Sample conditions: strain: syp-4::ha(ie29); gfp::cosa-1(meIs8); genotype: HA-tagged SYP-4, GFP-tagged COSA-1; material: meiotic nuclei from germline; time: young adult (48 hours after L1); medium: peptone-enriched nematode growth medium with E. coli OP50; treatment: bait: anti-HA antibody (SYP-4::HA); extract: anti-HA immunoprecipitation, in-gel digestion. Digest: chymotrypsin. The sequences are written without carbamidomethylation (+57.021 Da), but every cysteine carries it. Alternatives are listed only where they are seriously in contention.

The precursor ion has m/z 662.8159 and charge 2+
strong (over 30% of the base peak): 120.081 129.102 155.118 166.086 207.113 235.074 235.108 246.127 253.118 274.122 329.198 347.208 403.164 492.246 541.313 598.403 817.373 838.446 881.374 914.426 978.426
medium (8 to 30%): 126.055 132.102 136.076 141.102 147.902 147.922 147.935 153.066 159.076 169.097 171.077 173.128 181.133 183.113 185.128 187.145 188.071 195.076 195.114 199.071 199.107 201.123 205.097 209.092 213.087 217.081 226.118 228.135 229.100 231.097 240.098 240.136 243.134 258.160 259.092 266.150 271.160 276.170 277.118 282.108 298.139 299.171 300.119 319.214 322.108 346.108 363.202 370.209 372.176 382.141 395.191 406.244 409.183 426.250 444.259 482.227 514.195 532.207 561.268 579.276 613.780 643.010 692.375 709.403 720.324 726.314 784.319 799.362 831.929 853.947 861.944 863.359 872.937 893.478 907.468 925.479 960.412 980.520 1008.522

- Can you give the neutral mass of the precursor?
  Applying (m/z − 1.00728) × 2 yields 1323.617 Da.

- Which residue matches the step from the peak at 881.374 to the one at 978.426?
  Observed difference: 97.052. Matching residue: proline (P). Residue mass: 97.053.

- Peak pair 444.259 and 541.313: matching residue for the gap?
  The gap equals 97.054 and corresponds to proline (P), which has a residue mass of 97.053.

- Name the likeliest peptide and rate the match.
  KFAPPPAESM(ox)SF
Confidence in the match: 99%

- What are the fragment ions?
  y1 (166.086), y2 (253.118), y9-CH4SO (914.426), b3 (347.208), PPPAE internal (492.246), y8-CH4SO (817.373), imm(F) (120.081), y9 (978.426), y8 (881.374), b8 (838.446), y2-H2O (235.108), b3-H2O (329.198), b5 (541.313), b9-H2O (907.468), PAESM(ox) internal (532.207), y7 (784.319), b9 (925.479), APPP internal (363.202), b2-H2O (258.160), b4 (444.259), b7 (709.403), y8-H2O (863.359), b4-H2O (426.250), PPPAES internal (579.276), y9-H2O (960.412), PPAE internal (395.191), b7-NH3 (692.375), PPAES internal (482.227), y7-CH4SO (720.324), a3 (319.214), PAE internal (298.139), b10-CH4SO (1008.522), y3-H2O (382.141), b2 (276.170), SM(ox)S internal (322.108), APP internal (266.150)

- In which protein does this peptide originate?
  Probable delta-1-pyrroline-5-carboxylate synthase (alh-13, P54889), residues 651 to 662.

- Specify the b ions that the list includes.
  b2, b3, b4, b5, b7, b8 and b9.

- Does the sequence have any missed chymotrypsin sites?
  1 left uncut: after F2.